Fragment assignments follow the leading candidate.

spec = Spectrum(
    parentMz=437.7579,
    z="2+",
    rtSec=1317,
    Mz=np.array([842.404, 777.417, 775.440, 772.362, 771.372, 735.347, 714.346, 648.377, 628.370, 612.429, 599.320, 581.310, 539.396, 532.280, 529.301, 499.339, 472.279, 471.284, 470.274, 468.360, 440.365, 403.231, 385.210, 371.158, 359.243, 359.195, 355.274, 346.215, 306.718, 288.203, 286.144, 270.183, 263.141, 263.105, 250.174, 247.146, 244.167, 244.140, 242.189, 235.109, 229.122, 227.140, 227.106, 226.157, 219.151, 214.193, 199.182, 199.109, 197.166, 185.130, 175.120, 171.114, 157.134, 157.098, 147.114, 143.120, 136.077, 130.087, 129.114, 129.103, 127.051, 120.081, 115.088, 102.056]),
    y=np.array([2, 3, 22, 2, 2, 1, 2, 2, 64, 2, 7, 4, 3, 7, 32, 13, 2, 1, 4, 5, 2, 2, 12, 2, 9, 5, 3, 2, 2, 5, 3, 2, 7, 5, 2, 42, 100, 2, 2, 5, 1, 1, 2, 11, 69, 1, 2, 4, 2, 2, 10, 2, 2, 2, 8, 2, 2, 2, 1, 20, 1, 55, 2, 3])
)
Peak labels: 120.081 [F immonium] | 129.103 [y1-18] | 130.087 [y1-17] | 143.120 [int(GL-28)] | 147.114 [y1] | 157.098 [int(VG)] | 171.114 [int(GL)] | 219.151 [a2] | 226.157 [y2-18] | 227.140 [y2-17] | 244.167 [y2] | 247.146 [b2] | 270.183 [int(VGL)] | 286.144 [int(GLD)] | 346.215 [b3] | 359.195 [y3] | 385.210 [int(VGLD)] | 472.279 [y4] | 529.301 [y5] | 628.370 [y6] | 775.440 [y7]
Top hit: VFVGLDPK
Match confidence: confident, 99%
Mods: none; Error: +6.0 ppm; Matched intensity: 76%; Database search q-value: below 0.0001; Source protein: Uncharacterized protein (C3Y92_07960, A0A4P6HPR6); Precursor neutral mass: 873.501 Da; Order taken from the database: none

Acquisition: Conditions of this sample: material: cells; genotype: wild type; treatment: electron donor: ethanol; dose: 20 mM; medium: sulfate basal medium with cobalt and vitamin B12; time: mid-exponential phase. The protease here was trypsin. Peptides were fragmented with HCD and the spectra were recorded on Orbitrap Exploris 480.